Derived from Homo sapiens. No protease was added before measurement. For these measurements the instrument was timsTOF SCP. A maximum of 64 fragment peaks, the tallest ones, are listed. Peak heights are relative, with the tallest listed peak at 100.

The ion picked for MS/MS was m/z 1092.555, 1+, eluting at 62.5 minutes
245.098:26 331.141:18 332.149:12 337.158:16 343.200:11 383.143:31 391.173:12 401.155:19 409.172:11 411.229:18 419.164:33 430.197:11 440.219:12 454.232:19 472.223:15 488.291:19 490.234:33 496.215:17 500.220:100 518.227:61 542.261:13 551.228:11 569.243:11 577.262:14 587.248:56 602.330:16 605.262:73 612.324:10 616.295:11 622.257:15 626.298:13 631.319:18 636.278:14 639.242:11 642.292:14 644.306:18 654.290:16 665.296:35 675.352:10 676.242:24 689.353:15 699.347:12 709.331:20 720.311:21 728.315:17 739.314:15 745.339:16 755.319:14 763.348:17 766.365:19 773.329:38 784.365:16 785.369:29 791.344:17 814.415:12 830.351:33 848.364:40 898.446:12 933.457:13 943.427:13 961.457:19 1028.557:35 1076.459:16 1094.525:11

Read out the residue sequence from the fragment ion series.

With m/z 1092.555 and charge 1+, the precursor has a neutral mass of 1091.548 Da.

Take a proton (1.007) as the start and read the b series from the N-terminus:
b2 245.098: +244.091 = tentatively M(+15.99) + P, order unknown
b4 419.164: +174.066 = tentatively A + C, or S + S, order unknown
b5 518.227: +99.063 = V
b6 605.262: +87.035 = S
b7 791.344: +186.082 = W
b8 848.364: +57.020 = G
b9 961.457: +113.093 = L/I
MH+ less water exceeds the last b ion by 113.09, corresponding to L/I

These singly charged ions give only part of the sequence: <244.091><174.066>VSWGLL. L = Leu or Ile.

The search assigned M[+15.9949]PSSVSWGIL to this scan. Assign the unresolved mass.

The gap of 244.091 is M[+15.9949]P, calculated 244.088.
The gap of 174.066 is SS, calculated 174.064.
Total: 1091.532 Da calculated, 1091.548 Da from the precursor.

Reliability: firm, 98%
Peaks accounted for: 500.22 (b5-H2O), 605.26 (b6), 518.23 (b5), 587.25 (b6-H2O), 848.36 (b8), 773.33 (b7-H2O), 1028.56 (parent-CH4SO), 419.16 (b4), 830.35 (b8-H2O), 490.23 (a5), 245.10 (b2), 961.46 (b9), 488.29 (y4), 454.23 (b5-CH4SO), 331.14 (internal-SWG), 644.31 (internal-PSSVSW), 791.34 (b7), 763.35 (a7), 784.37 (b8-CH4SO), 577.26 (a6), 933.46 (a9), 943.43 (b9-H2O), 391.17 (a4)